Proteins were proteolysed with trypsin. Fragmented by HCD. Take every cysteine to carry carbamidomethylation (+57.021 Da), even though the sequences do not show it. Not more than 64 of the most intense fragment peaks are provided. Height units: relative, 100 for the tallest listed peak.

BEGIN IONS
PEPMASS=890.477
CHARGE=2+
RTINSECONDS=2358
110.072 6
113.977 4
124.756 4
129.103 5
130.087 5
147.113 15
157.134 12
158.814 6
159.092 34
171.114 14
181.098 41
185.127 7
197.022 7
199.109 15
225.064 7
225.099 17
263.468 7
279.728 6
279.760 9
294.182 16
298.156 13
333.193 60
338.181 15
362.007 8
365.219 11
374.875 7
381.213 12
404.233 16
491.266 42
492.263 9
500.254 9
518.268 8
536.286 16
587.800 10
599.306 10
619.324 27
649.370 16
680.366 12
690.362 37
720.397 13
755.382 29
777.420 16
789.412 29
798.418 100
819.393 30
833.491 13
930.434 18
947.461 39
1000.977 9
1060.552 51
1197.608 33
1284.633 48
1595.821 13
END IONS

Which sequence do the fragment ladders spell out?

Taking the precursor at m/z 890.477 with its charge of 2+, we get a neutral mass of 1778.939 Da.

The y series is read from the C-terminus and starts from water plus a proton (19.018):
y1 147.113: +128.095 = K
y2 333.193: +186.080 = W
y3 404.233: +71.040 = A
y4 491.266: +87.033 = S
y5 619.324: +128.058 = Q
y6 690.362: +71.038 = A
y7 819.393: +129.031 = E
y8 947.461: +128.068 = Q
y9 1060.552: +113.091 = L/I
y10 1197.608: +137.056 = H
y11 1284.633: +87.025 = S
y? 1595.821: +311.188 = an open gap
The gap from the last y ion to the whole peptide (MH+) is 184.13, which corresponds to maybe A + L/I; order not shown

From a start of one proton (1.007), the b ions read from the N-terminal end:
b2 185.127: +184.120 = maybe A + L/I; order not shown
b? 720.397: +535.270 = an open gap
b? 833.491: +113.094 = L/I

Putting the steps together: <184.120><311.188>SHLQEAQSAWK. This is not a full sequence. Mass does not tell L from I, so L stands for either.

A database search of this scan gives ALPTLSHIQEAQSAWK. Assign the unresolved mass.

184.120 Da is AL, whose residues add up to 184.121.
311.188 Da is PTL, whose residues add up to 311.185.
Peptide mass: 1778.932 Da (calculated).

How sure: 99%
Explained peaks: 110.072 immonium H; 129.103 y1-H2O; 130.087 y1-NH3; 147.113 y1; 157.134 a2; 159.092 immonium W; 171.114 internal-PT-CO; 181.098 internal-PT-H2O; 185.127 b2; 199.109 internal-PT; 225.099 internal-SH; 333.193 y2; 338.181 internal-LSH; 365.219 b4-H2O; 404.233 y3; 491.266 y4; 536.286 internal-PTLSH; 599.306 y10^2; 619.324 y5; 649.370 internal-PTLSHI; 690.362 y6; 720.397 b7; 789.412 y14-H2O^2; 798.418 y14^2; 819.393 y7; 833.491 b8; 930.434 y8-NH3; 947.461 y8; 1060.552 y9; 1197.608 y10; 1284.633 y11; 1595.821 y14